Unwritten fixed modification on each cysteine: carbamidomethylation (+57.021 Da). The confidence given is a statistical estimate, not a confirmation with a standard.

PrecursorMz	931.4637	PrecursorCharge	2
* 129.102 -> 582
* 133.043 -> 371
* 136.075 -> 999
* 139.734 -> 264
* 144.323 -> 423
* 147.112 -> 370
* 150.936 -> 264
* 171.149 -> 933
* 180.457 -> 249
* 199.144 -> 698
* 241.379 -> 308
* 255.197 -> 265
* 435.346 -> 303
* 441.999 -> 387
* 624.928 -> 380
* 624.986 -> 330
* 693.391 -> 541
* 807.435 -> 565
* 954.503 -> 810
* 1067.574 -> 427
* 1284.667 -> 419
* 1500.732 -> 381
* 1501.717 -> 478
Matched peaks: {"y1 +K": 147.112, "y6": 693.391, "y7 +N": 807.435, "y8 +F": 954.503, "b2 +VV": 199.144, "y1-H2O": 129.102, "a2": 171.149, "imm C(cam)": 133.043, "imm Y": 136.075}
Leading candidate: VVYGCSELFNASQFIK (prob. 0.90)
PTMs: only the fixed ones; Theoretical neutral mass: 1860.9080 Da; Precursor mass error: +2.6 ppm; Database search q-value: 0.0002; From protein: Sec1 family domain-containing protein 1 (SCFD1, A0A671V9B9); Protein positions: 609-624; Organism: Sparus aurata

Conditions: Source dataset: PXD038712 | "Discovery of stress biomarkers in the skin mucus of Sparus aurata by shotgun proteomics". Biological source: Sparus aurata. Digest: trypsin. Source instrument: Q Exactive.